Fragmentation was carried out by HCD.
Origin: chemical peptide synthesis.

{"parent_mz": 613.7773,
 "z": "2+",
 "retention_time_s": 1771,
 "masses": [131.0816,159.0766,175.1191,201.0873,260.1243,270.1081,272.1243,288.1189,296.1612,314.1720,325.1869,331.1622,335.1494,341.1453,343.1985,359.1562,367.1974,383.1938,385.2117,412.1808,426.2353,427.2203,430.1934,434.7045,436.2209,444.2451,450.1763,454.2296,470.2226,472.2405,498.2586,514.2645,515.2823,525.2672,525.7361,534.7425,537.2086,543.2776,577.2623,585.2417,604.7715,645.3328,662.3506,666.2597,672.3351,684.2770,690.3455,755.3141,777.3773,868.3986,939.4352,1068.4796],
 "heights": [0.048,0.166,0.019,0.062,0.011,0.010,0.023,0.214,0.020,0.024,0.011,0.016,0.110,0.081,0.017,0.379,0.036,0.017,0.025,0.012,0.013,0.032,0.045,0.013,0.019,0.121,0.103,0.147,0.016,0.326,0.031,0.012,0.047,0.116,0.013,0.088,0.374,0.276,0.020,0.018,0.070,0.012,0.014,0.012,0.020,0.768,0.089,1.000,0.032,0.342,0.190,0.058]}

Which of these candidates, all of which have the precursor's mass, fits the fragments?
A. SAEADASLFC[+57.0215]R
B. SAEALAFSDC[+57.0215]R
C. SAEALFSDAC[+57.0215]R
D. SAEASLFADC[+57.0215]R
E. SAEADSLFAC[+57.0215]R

B (SAEALAFSDC[+57.0215]R).

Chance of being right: 99%
Annotation:
a2+ 131.0816
b2+ 159.0766
y1+ 175.1191
internal AE 201.0873
a3+ 260.1243
b3-H2O+ 270.1081
internal AEA 272.1243
b3+ 288.1189
internal EAL-H2O 296.1612
internal EAL 314.1720
a4+ 331.1622
y2+ 335.1494
b4-H2O+ 341.1453
b4+ 359.1562
y7++ 434.7045
a5+ 444.2451
y3+ 450.1763
b5-H2O+ 454.2296
y8++ 470.2226
b5+ 472.2405
a6+ 515.2823
b6-H2O+ 525.2672
y9-H2O++ 525.7361
y9++ 534.7425
y4+ 537.2086
b6+ 543.2776
precursor-H2O++ 604.7715
a7+ 662.3506
y5-H2O+ 666.2597
b7-H2O+ 672.3351
y5+ 684.2770
b7+ 690.3455
y6+ 755.3141
b8+ 777.3773
y7+ 868.3986
y8+ 939.4352
y9+ 1068.4796